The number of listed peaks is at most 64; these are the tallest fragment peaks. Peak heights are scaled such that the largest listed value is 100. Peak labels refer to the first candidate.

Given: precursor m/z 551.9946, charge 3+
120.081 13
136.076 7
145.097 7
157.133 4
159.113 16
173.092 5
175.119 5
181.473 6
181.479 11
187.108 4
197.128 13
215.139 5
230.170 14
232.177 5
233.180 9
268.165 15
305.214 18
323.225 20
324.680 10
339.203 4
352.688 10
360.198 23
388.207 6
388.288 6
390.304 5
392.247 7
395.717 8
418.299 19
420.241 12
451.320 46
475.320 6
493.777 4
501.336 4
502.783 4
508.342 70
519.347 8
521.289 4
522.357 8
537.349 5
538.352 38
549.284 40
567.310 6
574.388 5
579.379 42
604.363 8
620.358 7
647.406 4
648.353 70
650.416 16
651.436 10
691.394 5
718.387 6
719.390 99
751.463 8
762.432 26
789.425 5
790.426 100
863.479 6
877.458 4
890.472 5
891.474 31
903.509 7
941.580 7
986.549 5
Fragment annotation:
790.426,b5
719.390,b4
508.342,y2
648.353,b3
451.320,y1
579.379,y3
549.284,b2
762.432,a5
305.214,intact tag
650.416,y4
197.128,internal LT-H2O
420.241,b1
751.463,y5
392.247,a1
903.509,b6
620.358,a3
145.097,internal TA-CO
691.394,a4
986.549,b7-H2O
173.092,internal TA
215.139,internal LT
521.289,a2
Likeliest peptide: [TMTpro]-N[Deamidated]EVAALTAAGK[TMTpro]
Match probability: 99%
Calculated monoisotopic mass: 1652.9594 Da | Mass error: +1.5 ppm | Source protein: ATP synthase F(1) complex subunit gamma, mitochondrial (Atp5f1c, Q91VR2) | Location: 116-126 | Neutral mass: 1652.962 Da

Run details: The study's record names Homo sapiens and Mus musculus. Experimental condition: run type: fraction series; material: hippocampus; tmt channels: wild type and Crbn knockout mice (4 each); fraction: 4. Digestion enzyme: trypsin. The spectra come from Orbitrap Eclipse, and fragmentation was by HCD.